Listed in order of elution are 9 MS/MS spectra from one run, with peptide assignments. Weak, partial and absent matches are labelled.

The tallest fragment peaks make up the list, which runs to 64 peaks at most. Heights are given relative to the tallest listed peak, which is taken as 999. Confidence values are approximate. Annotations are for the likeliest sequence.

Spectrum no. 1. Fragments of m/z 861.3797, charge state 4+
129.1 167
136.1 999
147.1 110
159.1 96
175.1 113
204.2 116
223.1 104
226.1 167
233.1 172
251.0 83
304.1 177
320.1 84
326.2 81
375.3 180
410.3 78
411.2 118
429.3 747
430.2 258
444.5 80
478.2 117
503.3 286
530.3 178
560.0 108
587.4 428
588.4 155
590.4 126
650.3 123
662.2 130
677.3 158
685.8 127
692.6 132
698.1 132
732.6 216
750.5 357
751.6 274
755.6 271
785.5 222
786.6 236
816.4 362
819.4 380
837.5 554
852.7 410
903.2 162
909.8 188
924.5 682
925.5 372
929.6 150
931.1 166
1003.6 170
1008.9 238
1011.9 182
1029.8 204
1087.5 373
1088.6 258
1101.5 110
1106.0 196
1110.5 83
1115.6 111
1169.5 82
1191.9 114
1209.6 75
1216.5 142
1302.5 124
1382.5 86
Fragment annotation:
147.1  y1
204.2  y2
429.3  y4
530.3  y5
587.4  y6
750.5  y7
837.5  y8
924.5  y9
1087.5  y10
1302.5  y12
903.2  y16²⁺
1011.9  y27³⁺
159.1  b2
755.6  b14²⁺
819.4  b15²⁺
129.1  y1-H2O
410.3  y8-H2O²⁺
304.1  b3-H2O
478.2  b5-H2O
816.4  a8
136.1  immonium Y
430.2  y4 13C
588.4  y6 13C
925.5  y9 13C
1088.6  y10 13C
Suggested sequence: ASYSSGYQSHQGQQQPYNQSQYSSYGTPQGK via the M+1 peak, likely, 65%; ASYSSGYQSHQGQQQPYN[Deamidated]QSQYSSYGTPQGK, unlikely, 5%; ASYSSGYQSHQGQQQPYNQ[Deamidated]SQYSSYGTPQGK, unlikely, 5%
Observed mass: 3441.490 Da (M+1 peak)

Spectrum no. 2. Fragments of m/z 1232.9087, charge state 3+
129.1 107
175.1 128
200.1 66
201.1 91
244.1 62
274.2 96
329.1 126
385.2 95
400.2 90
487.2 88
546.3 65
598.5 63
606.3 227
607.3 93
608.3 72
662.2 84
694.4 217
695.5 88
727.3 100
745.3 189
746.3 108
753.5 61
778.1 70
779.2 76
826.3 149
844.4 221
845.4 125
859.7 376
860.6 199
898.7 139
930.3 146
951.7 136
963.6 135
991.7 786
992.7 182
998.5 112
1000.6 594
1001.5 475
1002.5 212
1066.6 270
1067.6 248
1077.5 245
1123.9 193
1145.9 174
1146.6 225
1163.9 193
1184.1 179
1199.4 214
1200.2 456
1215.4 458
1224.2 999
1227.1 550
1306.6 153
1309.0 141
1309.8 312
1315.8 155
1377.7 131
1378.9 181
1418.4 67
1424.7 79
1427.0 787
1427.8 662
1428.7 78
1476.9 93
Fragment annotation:
175.1  y1
1378.9  y25²⁺
1427.0  y26²⁺
1476.9  y27²⁺
1123.9  y31³⁺
129.1  b2
200.1  b3
329.1  b4
400.2  b5
487.2  b6
244.1  b6²⁺
745.3  b8
844.4  b9
1418.4  y26-H2O²⁺
598.5  b7-H2O
727.3  b8-H2O
826.3  b9-H2O
963.6  y17²⁺ or b20²⁺
1163.9  b24²⁺ or y21²⁺
1227.1  prec-H2O³⁺
746.3  b8 13C
845.4  b9 13C
Suggested sequence: AGAEASEEVPQTSLSSARPGTPSDHQ[Deamidated]PQEATQFER, unlikely, 25%; AGAEASEEVPQTSLSSARPGTPSDHQPQEATQ[Deamidated]FER, unlikely, 25%; AGAEASEEVPQTSLSSARPGTPSDHQPQ[Deamidated]EATQFER, unlikely, 20%; AGAEASEEVPQTSLSSARPGTPSDHQPQEATQFER via the M+1 peak, unlikely, 5%
Observed mass: 3695.704 Da

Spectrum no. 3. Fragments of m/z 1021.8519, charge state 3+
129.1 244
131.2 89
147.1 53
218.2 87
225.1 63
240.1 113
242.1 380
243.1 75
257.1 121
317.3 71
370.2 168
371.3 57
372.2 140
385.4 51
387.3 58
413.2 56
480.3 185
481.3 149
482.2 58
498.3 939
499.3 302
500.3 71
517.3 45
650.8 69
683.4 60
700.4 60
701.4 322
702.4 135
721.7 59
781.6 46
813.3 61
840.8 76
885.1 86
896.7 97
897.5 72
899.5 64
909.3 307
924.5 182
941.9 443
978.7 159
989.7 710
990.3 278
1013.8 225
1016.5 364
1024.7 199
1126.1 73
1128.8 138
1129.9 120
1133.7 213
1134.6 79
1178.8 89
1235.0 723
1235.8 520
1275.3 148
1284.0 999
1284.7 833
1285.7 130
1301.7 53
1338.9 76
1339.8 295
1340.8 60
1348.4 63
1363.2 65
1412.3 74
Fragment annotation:
147.1  y1
218.2  y2
317.3  y3
517.3  y5
701.4  y7
1178.8  y24²⁺
1235.0  y25²⁺
1284.0  y26²⁺
941.9  y28³⁺
242.1  b2
370.2  b3
498.3  b4
896.7  b8
885.1  b17²⁺
129.1  y1-H2O
413.2  y4-NH3
683.4  y7-H2O
924.5  y10-H3PO4
225.1  b2-NH3
480.3  b4-H2O
989.7  prec-H3PO4³⁺
371.3  b3 13C
499.3  b4 13C
702.4  y7 13C
Suggested sequence: LQKQPLTSPGSVSSSRDSSVPGS[Phospho]PSSIVAK, likely, 65%; LQKQPLTSPGSVSSSRDS[Phospho]SVPGSPSSIVAK, unlikely, 5%
The peaks do not settle the modification site.
Observed mass: 3062.534 Da

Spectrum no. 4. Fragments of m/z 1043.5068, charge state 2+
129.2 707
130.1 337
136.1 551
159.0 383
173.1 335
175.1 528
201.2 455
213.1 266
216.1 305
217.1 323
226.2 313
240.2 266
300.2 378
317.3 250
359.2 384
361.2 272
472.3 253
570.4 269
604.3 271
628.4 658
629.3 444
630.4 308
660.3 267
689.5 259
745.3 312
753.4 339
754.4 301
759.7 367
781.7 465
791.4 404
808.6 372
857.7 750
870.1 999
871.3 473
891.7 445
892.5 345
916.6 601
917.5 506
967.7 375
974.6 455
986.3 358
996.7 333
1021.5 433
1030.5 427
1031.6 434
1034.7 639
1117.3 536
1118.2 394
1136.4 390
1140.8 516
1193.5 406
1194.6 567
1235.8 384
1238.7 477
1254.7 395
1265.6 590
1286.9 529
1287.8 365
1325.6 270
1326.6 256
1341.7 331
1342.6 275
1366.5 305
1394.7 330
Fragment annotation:
175.1  y1
917.5  y8
1031.6  y9
1194.6  y10
1265.6  y11
1394.7  y12
216.1  b2
1325.6  a12
1034.7  prec-H2O²⁺
136.1  immonium Y
159.0  immonium W
Suggested sequence: QSLSYLEAYNPSN[Deamidated]GSWLR, unlikely, 30%; QSLSYLEAYN[Deamidated]PSNGSWLR, unlikely, 15%; QSLSYLEAYNPSNGSWLR via the M+1 peak, unlikely, 10%
The 1 Da shift has two readings: isotope or deamidation.
Observed mass: 2084.999 Da

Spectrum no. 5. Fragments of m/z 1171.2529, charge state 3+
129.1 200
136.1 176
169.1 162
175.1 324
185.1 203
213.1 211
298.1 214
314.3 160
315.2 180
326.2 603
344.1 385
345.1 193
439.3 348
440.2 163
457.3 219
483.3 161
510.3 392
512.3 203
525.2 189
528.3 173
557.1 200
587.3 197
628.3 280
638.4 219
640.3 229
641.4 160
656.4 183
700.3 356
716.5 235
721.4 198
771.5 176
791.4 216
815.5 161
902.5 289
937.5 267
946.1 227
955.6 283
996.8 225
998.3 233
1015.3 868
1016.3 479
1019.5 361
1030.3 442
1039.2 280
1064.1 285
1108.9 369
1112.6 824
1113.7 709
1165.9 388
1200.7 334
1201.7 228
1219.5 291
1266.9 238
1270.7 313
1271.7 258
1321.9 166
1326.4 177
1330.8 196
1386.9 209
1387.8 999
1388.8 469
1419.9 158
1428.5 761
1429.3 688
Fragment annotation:
175.1  y1
587.3  y5
716.5  y6
815.5  y7
902.5  y8
1112.6  y10
557.1  y10²⁺
1270.7  y12
937.5  y17²⁺
1108.9  y21²⁺
1428.5  y26²⁺
344.1  b3
457.3  b4
528.3  b5
656.4  b6
512.3  y4-H2O
213.1  b2-H2O
326.2  b3-H2O
439.3  b4-H2O
510.3  b5-H2O
638.4  b6-H2O
628.3  a6
1113.7  y10 13C
1271.7  y12 13C
Suggested sequence: ETLLAQPVEWKPSGTEQCQDASPLSVEGELLR via the M+1 peak, likely, 80%
Observed mass: 3510.737 Da (M+1 peak)

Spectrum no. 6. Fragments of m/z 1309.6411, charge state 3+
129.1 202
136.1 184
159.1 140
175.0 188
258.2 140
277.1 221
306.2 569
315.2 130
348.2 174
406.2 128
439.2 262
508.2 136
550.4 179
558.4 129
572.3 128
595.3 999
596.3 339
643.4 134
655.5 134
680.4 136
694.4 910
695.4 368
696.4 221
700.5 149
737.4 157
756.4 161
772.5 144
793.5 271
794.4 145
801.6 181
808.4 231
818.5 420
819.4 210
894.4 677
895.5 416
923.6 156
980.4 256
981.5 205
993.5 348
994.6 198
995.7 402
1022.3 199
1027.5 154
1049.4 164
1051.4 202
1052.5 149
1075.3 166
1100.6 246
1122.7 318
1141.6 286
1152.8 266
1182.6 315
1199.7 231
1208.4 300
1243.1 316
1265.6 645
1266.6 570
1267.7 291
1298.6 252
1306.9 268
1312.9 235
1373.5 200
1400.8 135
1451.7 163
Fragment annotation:
175.0  y1
306.2  y2
508.2  y4
595.3  y5
694.4  y6
793.5  y7
894.4  y8
993.5  y9
1265.6  y12
1451.7  y13
277.1  b2
348.2  b3
818.5  b7
1100.6  b10
1199.7  b11
1298.6  b12
700.5  b13²⁺
1182.6  b11-NH3
136.1  immonium Y
159.1  immonium W
596.3  y5 13C
695.4  y6 13C
794.4  y7 13C
819.4  b7 13C
895.5  y8 13C
994.6  y9 13C
1266.6  y12 13C
Suggested sequence: LYAVEKNPNAVVTLENWQFEEWGSQVTVVSSDMR via the M+1 peak, probable, 85%
Organism: Mus musculus
Observed mass: 3925.901 Da (M+1 peak)

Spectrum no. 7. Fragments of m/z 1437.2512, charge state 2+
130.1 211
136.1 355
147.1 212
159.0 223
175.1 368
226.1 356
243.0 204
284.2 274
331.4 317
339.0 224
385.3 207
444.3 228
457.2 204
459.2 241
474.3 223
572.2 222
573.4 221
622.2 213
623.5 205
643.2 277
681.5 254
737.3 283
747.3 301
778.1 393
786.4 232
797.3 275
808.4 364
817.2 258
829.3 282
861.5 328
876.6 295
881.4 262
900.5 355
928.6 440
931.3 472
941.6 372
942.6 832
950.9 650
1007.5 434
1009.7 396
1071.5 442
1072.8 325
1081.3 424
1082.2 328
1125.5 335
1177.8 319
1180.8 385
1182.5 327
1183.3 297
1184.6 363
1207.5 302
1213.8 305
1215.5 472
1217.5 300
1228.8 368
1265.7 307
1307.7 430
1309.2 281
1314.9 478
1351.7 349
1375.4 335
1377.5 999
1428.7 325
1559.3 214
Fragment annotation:
147.1  y1
331.4  y3
444.3  y4
1228.8  y11
1182.5  y20²⁺
1351.7  y23²⁺
284.2  b3
881.4  b8
1265.7  b11
130.1  y1-NH3
243.0  y2-NH3
136.1  immonium Y
Suggested sequence: GLLQPQEDDRIMFTPPDQALYLALK via the M+1 peak, possible, 45%; TGEPPKFDHLLPLTQGLTHRASSDQK, unlikely, 15%
The fragments do not clearly separate these candidates.
Observed mass: 2872.488 Da (M+1 peak)

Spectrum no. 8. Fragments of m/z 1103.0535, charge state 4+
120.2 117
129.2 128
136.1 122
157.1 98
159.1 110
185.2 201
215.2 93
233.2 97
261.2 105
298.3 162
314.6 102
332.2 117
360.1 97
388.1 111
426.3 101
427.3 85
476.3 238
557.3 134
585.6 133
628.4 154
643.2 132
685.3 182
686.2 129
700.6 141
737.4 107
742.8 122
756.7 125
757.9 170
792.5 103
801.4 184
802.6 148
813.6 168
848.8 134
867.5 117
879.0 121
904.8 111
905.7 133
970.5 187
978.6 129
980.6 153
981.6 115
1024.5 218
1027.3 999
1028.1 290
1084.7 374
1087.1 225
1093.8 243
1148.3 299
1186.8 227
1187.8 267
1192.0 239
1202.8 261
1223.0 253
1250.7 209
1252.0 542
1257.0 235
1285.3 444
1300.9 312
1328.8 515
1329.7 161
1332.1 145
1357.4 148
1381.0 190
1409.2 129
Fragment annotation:
476.3  y4
801.4  y7
585.6  y10²⁺
978.6  y18²⁺
1027.3  y19²⁺
1084.7  y20²⁺
1192.0  y22²⁺
1257.0  y23²⁺
1202.8  y33³⁺
1252.0  y34³⁺
1328.8  y36³⁺
185.2  b2
298.3  b3
426.3  b4
557.3  b5
700.6  b12²⁺
813.6  b14²⁺
905.7  b16²⁺
628.4  a6
157.1  a2 or y1-H2O
120.2  immonium F
Suggested sequence: ALLQMVFDESHQILALSESQDPSSALNKGEPRDPLDGFPR via the M+1 peak, confident, 98%
Organism: Mus musculus
Observed mass: 4408.185 Da (M+1 peak)

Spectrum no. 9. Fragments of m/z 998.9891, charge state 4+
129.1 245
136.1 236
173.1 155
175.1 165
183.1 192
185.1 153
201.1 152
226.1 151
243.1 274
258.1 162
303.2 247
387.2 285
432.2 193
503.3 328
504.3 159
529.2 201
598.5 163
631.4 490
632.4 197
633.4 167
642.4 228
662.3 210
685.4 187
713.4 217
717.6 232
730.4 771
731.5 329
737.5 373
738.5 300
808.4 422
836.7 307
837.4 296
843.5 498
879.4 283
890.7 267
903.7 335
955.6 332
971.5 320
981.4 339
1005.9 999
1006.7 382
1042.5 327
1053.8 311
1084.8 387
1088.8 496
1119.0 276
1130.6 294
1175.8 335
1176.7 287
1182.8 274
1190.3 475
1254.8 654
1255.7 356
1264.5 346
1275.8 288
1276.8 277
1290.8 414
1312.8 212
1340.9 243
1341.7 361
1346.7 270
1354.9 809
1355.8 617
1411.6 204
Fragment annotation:
175.1  y1
303.2  y2
432.2  y3
503.3  y4
631.4  y5
730.4  y6
843.5  y7
971.5  y8
1042.5  y9
1190.3  b20²⁺
1254.8  b21²⁺
836.7  b21³⁺
1354.9  b23²⁺
903.7  b23³⁺
1411.6  b24²⁺
632.4  y5 13C
731.5  y6 13C
Suggested sequence: QSFQEARDELVEFQEGSRELEAELEAQLVQAEQR via the M+1 peak, probable, 85%
Organism: Mus musculus
Observed mass: 3991.927 Da (M+1 peak)

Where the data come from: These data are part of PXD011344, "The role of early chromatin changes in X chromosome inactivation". Species of origin: Mus musculus. Sample conditions: strain: TX1072 female embryonic stem cell line or derived clone; material: embryonic stem cell nuclear extract; extract: anti-FLAG immunoprecipitation, on-bead digest. The sample was digested using trypsin. Measured on Orbitrap Fusion (HCD). Expect fragment mass errors of up to 0.5 m/z.